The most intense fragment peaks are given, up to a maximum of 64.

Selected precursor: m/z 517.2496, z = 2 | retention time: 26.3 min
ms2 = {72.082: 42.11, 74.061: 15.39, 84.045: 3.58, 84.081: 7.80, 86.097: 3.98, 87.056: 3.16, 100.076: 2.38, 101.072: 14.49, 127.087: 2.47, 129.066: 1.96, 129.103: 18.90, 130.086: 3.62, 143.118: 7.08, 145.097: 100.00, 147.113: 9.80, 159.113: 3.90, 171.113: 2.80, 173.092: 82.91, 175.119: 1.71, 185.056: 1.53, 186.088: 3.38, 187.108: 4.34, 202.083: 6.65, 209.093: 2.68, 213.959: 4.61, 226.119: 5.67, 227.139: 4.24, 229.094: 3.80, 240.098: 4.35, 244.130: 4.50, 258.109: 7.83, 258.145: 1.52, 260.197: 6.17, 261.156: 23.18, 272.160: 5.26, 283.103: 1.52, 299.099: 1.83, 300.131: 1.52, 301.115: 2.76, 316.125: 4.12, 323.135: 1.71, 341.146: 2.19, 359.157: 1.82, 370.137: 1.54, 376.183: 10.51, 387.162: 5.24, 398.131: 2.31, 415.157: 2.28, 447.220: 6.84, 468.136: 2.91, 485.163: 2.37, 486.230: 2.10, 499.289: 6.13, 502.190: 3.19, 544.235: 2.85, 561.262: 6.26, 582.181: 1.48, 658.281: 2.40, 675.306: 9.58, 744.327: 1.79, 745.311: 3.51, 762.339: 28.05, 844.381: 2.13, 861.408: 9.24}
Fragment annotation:
m/z 72.082: imm(V)
m/z 74.061: a1
m/z 84.081: imm(K-NH3)
m/z 87.056: imm(N)
m/z 129.103: y1-H2O
m/z 130.086: y1-NH3
m/z 143.118: int(AV-CO)
m/z 145.097: a2
m/z 147.113: y1
m/z 159.113: int(VS-CO)
m/z 171.113: int(AV)
m/z 173.092: b2
m/z 186.088: int(NA)
m/z 187.108: int(VS)
m/z 202.083: int(SN)
m/z 229.094: int(NN)
m/z 244.130: y2-NH3
m/z 258.145: int(AVS)
m/z 261.156: y2
m/z 272.160: b3
m/z 300.131: int(NNA)
m/z 301.115: int(NAD)
m/z 316.125: int(SNN)
m/z 359.157: y3-NH3
m/z 376.183: y3
m/z 387.162: int(SNNA)
m/z 415.157: int(NNAD)
m/z 447.220: y4
m/z 544.235: y5-NH3
m/z 561.262: y5
m/z 658.281: y6-NH3
m/z 675.306: y6
m/z 744.327: y7-H2O
m/z 745.311: y7-NH3
m/z 762.339: y7
m/z 844.381: y8-NH3
m/z 861.408: y8
Ranked matches:
1. TAVSNNADNK (confidence 99%)
Molecular formula: C40H68N14O18 | Calculated monoisotopic mass: 1032.4836 Da | Precursor mass error: +1.0 ppm | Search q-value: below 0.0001 | Protein: Small ribosomal subunit protein bS20 (rpsT, Q99TR3) | Observed mass: 1032.485 Da

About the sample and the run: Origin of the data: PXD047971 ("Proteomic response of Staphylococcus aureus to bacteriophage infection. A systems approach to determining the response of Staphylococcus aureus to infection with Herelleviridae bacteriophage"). Species of origin: Staphylococcus aureus. Conditions of this sample: strain: SA191REV (sequence type 239); material: cells; medium: LB. Protease for the digest: trypsin. The experiment used Q Exactive HF as its mass spectrometer.